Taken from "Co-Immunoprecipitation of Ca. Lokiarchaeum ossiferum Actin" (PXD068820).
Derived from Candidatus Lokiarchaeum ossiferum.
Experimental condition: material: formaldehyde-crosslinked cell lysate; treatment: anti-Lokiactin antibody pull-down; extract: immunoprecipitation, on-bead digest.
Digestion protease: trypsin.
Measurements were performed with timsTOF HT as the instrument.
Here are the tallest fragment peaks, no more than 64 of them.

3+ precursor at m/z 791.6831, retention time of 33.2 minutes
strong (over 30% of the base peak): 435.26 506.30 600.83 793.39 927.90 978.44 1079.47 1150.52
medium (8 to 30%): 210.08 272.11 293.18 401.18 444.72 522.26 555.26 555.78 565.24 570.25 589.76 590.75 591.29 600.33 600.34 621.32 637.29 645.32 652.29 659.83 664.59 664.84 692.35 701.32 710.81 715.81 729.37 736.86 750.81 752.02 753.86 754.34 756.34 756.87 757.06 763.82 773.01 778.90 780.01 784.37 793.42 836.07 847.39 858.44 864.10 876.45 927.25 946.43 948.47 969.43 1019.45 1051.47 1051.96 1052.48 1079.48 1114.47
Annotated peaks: -
Putative peptide: no confident match
Observed mass: 2372.027 Da